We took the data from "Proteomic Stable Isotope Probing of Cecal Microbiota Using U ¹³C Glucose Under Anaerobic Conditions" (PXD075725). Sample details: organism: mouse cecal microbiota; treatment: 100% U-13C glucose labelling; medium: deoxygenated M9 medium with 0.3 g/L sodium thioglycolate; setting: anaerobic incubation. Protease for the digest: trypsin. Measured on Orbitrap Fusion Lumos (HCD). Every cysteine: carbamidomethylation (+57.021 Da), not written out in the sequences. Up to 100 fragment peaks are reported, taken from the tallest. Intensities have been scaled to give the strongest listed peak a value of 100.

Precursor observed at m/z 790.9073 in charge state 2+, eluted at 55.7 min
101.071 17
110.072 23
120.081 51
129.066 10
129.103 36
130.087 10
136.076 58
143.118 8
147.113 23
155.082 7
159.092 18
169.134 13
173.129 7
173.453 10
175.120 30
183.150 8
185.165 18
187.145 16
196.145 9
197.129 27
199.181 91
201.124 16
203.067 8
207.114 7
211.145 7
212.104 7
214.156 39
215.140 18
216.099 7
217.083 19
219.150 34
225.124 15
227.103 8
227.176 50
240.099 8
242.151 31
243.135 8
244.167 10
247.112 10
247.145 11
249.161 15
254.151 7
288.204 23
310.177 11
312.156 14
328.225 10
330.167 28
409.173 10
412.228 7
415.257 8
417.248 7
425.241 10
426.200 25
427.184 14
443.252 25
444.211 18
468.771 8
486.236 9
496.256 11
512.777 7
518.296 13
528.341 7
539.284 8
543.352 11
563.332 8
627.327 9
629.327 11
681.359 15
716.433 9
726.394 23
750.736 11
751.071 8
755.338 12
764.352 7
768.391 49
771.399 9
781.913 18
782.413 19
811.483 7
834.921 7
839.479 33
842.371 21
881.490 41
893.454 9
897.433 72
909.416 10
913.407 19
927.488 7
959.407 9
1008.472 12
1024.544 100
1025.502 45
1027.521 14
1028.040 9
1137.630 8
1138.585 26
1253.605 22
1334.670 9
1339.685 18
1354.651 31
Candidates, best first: {"LLTDIQESYTELR": "90%"}
Modifications: none; Calculated mass: 1579.8094 Da; Precursor mass error: -5.9 ppm; Backbone bonds with an ion: 11 of 12; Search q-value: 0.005; Measured neutral mass: 1579.800 Da
Matched peaks: 199.181 a2+; 897.433 y7+; 136.076 imm(Y); 227.176 b2+; 768.391 y6+; 1025.502 y8+; 1354.651 y11+; 175.120 y1+; 330.167 int(LTD); 1138.585 y9+; 443.252 b4+; 288.204 y2+; 1253.605 y10+; 782.413 prec-H2O++ isotope; 781.913 prec-H2O++; 101.071 imm(Q); 681.359 y5+; 312.156 int(LTD-H2O); 518.296 y4+; 1008.472 y8-NH3+; 328.225 b3+; 425.241 b4-H2O+; 415.257 a4+; 417.248 y3+